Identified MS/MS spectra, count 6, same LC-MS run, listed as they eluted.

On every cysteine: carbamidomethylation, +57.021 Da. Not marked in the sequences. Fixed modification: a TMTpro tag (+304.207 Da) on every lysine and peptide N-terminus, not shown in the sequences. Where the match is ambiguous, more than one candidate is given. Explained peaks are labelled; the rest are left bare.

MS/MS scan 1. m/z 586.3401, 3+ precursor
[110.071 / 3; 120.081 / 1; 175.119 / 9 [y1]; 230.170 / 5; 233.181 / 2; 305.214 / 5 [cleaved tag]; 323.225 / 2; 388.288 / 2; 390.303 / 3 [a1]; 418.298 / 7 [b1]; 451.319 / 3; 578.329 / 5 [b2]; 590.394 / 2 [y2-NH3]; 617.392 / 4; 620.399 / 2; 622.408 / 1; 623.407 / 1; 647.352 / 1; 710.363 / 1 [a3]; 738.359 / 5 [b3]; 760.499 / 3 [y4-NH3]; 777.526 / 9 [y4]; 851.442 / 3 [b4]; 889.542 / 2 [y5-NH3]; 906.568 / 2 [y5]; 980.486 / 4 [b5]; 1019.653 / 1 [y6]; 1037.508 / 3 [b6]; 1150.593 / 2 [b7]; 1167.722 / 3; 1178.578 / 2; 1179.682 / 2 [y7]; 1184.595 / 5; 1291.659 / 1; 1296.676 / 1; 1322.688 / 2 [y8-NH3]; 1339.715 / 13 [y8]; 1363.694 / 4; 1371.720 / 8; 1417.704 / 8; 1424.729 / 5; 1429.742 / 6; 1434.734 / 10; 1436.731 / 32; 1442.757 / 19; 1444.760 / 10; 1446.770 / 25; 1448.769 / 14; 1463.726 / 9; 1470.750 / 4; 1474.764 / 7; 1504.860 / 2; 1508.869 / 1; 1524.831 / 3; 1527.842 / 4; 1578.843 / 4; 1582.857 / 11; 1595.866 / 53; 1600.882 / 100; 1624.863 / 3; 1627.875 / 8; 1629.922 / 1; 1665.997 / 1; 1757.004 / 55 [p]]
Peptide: ICCLEGLKR
How sure: 90%
Modifications: only the fixed ones; Matched intensity: 26%; Source protein: Voltage-dependent calcium channel gamma-8 subunit (Cacng8, Q8VHW5); Taxon: Rattus norvegicus; Order not fixed by the main ion series: none

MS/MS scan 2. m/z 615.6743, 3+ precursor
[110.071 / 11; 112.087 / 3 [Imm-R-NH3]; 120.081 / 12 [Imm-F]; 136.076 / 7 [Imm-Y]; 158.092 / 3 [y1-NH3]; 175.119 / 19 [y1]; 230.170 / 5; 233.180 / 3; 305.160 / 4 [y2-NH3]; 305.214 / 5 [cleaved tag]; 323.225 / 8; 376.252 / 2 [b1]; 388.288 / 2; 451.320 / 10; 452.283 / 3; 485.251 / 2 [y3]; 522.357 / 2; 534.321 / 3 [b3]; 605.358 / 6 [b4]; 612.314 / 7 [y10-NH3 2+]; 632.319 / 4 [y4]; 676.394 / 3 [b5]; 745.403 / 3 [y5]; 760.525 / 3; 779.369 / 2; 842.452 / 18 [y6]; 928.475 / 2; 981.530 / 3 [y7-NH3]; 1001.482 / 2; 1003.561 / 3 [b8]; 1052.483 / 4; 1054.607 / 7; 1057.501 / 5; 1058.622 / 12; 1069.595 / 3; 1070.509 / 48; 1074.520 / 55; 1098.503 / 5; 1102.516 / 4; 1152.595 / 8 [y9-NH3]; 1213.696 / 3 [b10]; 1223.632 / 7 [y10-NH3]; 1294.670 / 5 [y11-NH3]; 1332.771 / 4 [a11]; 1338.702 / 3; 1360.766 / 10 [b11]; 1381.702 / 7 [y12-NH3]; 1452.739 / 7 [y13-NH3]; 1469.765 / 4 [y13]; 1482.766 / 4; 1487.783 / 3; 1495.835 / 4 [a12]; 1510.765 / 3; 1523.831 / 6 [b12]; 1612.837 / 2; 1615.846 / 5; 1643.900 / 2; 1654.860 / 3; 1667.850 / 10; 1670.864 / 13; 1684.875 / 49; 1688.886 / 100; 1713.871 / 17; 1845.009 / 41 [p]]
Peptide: AASAAGNRPLFYFR
How sure: 99%
Modifications: only the fixed ones; Matched intensity: 34%; Source protein: Disco-interacting protein 2 homolog C (Dip2c, D3ZZB0); Taxon: Rattus norvegicus; Order not fixed by the main ion series: A2-S3, G6-R8

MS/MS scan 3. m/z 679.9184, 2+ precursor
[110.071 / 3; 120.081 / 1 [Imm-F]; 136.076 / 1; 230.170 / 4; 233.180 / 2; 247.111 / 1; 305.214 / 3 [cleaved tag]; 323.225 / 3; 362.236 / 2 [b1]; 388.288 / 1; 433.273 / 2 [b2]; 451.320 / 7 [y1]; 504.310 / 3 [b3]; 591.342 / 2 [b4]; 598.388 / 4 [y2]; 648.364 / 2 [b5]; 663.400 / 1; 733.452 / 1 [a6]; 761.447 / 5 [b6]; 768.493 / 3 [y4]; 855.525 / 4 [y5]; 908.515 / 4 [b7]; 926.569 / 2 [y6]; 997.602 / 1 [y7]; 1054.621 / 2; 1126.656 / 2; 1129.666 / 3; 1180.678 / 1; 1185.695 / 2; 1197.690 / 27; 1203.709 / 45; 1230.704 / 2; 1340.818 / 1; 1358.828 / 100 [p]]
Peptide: GAASGLFK
How sure: 99%
Modifications: only the fixed ones; Matched intensity: 59%; Source protein: Zinc finger protein 22 (Znf22, Q9ERU2); Taxon: Rattus norvegicus; Order not fixed by the main ion series: none

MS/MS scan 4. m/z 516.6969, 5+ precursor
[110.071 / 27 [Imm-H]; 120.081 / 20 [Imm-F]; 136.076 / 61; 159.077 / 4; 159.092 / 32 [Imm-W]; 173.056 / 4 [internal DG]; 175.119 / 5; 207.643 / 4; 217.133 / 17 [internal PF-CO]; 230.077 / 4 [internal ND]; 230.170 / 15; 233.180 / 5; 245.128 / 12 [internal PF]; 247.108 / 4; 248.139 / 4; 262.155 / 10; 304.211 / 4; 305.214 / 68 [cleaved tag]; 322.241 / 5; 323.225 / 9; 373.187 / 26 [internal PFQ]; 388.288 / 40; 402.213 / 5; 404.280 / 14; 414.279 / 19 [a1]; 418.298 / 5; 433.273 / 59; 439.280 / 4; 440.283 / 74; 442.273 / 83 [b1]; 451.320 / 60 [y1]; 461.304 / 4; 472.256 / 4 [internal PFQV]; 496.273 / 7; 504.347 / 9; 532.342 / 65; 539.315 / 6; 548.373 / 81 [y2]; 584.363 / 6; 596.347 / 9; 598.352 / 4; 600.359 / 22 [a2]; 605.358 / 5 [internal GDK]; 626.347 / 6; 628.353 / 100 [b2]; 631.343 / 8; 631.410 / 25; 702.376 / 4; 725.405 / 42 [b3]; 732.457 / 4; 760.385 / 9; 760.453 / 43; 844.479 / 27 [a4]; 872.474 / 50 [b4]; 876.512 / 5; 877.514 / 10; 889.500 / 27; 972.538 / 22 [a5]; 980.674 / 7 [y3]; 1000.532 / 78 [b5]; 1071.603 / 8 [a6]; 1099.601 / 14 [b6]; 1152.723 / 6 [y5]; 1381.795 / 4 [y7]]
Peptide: HWPFQVVNDGDKPK
How sure: 99%
Modifications: only the fixed ones; Matched intensity: 59%; Source protein: Heat shock 70 kDa protein 1B (Hspa1b, P0DMW1); Taxon: Rattus norvegicus; Order not fixed by the main ion series: N8-D9, G10-D11

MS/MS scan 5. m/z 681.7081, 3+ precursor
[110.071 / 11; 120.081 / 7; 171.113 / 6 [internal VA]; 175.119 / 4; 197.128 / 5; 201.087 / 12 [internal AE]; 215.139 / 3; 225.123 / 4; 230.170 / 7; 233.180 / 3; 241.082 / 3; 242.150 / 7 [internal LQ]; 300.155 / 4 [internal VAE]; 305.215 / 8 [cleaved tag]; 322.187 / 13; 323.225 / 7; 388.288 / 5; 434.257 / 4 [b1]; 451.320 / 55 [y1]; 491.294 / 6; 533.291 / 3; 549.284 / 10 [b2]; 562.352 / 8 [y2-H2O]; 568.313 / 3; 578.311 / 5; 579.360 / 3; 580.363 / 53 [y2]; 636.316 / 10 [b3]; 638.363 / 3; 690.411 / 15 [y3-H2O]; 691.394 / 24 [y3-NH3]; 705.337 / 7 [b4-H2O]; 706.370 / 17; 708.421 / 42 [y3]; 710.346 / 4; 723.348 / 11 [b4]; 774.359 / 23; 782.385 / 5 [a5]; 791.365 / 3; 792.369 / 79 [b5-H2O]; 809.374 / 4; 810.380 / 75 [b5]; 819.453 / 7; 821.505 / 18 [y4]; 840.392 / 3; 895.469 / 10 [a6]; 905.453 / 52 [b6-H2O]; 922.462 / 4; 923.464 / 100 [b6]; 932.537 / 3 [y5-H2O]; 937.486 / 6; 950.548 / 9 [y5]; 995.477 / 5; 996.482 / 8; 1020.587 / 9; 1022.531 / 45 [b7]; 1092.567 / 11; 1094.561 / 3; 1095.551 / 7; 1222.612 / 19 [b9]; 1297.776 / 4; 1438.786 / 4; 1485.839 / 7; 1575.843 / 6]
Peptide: EDSSSLVAELQEK
How sure: 99%
Modifications: only the fixed ones; Matched intensity: 75%; Source protein: RB1-inducible coiled-coil protein 1 (Rb1cc1, D3ZHK4); Taxon: Rattus norvegicus; Order not fixed by the main ion series: none

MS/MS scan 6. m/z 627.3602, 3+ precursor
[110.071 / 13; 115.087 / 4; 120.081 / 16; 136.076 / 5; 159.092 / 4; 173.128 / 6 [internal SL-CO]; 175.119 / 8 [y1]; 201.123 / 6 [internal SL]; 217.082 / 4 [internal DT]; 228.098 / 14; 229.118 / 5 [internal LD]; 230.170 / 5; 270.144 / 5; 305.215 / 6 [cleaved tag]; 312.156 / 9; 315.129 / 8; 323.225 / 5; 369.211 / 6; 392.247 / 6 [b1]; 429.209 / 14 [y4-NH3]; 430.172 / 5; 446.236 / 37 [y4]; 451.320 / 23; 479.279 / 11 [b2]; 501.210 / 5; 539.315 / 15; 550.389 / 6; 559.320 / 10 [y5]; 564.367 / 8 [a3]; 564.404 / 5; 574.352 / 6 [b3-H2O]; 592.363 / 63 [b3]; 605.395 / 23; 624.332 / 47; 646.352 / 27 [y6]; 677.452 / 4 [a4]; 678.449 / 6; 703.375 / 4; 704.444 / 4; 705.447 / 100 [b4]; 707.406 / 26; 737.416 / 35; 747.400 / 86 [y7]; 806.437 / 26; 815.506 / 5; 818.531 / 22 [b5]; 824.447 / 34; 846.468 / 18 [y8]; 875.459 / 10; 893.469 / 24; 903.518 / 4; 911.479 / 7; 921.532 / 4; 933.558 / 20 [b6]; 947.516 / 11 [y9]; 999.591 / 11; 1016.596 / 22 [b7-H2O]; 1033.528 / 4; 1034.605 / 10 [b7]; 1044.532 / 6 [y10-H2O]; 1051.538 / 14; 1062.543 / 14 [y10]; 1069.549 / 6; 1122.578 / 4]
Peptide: SSLLLDTVTSIPSSR
How sure: 99%
Modifications: only the fixed ones; Matched intensity: 54%; Order not fixed by the main ion series: P12-S14

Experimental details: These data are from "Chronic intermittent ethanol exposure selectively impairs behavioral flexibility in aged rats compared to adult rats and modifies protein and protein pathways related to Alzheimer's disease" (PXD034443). The material is from Rattus norvegicus. Conditions of this sample: material: hippocampus; time: young adult (8 weeks old at start); tmt mix: ethanol gavage and water gavage rats; fraction: 15. Proteins were subjected to digestion with trypsin. Spectrometer: Q Exactive HF.